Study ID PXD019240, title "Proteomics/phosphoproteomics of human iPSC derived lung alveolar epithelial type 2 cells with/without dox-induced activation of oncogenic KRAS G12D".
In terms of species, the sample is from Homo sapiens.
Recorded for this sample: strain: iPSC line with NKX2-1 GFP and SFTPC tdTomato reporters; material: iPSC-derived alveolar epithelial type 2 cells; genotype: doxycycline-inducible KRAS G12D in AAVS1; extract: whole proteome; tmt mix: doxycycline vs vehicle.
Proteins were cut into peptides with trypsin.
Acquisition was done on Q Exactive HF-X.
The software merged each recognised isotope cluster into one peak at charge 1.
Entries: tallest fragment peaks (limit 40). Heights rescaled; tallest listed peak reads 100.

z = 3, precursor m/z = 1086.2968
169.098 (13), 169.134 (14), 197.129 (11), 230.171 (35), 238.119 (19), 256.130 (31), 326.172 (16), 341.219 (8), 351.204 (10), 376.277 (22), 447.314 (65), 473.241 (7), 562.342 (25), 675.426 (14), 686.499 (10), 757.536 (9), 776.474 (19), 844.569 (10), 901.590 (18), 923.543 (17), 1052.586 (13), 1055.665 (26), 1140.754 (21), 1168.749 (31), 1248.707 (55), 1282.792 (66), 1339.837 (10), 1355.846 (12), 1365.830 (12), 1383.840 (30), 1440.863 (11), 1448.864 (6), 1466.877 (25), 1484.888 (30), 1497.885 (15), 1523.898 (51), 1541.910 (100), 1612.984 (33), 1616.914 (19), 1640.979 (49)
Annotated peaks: int PA 169.10, int VP-CO 169.13, int VP 197.13, tag ion 230.17, int PAS-H2O 238.12, int PAS 256.13, int PVE 326.17, y1+ 376.28, y2+ 447.31, int PVEF 473.24, y3+ 562.34, y4+ 675.43, b2+ 686.50, b3+ 757.54, y5+ 776.47, b4+ 844.57, b5+ 901.59, y6+ 923.54, y7+ 1052.59, b7+ 1055.67, a8+ 1140.75, b8+ 1168.75, y9+ 1248.71, b9+ 1282.79, a10+ 1355.85, b10-H2O+ 1365.83, b10+ 1383.84, b11-H2O+ 1466.88, b11+ 1484.89, b12-H2O+ 1523.90, b12+ 1541.91, a13+ 1612.98, y13+ 1616.91, b13+ 1640.98
Rank 1: [TMT6plex]-VK[TMT6plex]ASGPGLNTTGVPASLPVEFTIDAK[TMT6plex] (99%)
Elemental formula: C139[13C]12H249N32[15N]3O43
Mass error: -0.0 ppm
Bond coverage: 19 of 25
Organism: Homo sapiens